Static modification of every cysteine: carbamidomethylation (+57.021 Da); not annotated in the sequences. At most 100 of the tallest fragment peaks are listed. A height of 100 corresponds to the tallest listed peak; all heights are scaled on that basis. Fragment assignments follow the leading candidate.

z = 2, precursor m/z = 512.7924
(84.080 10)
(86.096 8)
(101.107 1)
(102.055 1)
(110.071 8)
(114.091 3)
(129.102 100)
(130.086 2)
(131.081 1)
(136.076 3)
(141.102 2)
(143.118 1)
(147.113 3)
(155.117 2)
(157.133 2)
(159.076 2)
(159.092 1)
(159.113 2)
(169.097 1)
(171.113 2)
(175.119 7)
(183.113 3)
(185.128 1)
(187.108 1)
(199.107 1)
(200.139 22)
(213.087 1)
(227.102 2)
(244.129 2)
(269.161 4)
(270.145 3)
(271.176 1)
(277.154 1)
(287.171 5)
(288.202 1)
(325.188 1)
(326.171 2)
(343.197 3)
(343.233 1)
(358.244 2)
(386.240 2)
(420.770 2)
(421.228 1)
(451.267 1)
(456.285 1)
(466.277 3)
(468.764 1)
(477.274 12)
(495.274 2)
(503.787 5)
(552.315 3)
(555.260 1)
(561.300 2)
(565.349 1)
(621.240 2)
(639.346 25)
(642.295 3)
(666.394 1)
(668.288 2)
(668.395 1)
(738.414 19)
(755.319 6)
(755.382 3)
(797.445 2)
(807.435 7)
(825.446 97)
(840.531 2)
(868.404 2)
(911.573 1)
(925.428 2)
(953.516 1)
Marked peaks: 175.119 = y1, 288.202 = y2, 451.267 = y3, 552.315 = y4, 639.346 = y5, 738.414 = y6, 825.446 = y7, 477.274 = y8(2+), 200.139 = b2, 287.171 = b3, 386.240 = b4, 271.176 = y2-NH3, 807.435 = y7-H2O, 468.764 = y8-NH3(2+), 183.113 = b2-NH3, 269.161 = b3-H2O, 270.145 = b3-NH3, 358.244 = a4, 503.787 = precursor-H2O(2+), 159.113 = internal SV-CO, 169.097 = internal SV-H2O, 187.108 = internal SV, 277.154 = internal YL, 84.080 = imm K-NH3, 86.096 = imm L/I, 101.107 = imm K, 136.076 = imm Y
Proposed sequence: AKSVSTYLR (near certain, 99%)
Monoisotopic mass: 1023.5713 Da
Matched intensity: 57%
Cleavages seen: 8 of 8
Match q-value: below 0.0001

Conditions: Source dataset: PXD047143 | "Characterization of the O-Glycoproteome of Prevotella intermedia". Source organism: Prevotella intermedia ATCC 25611 = DSM 20706. Sample conditions: strain: ATCC 25611. Digestion of the proteins employed trypsin. MS used: Orbitrap Fusion Lumos.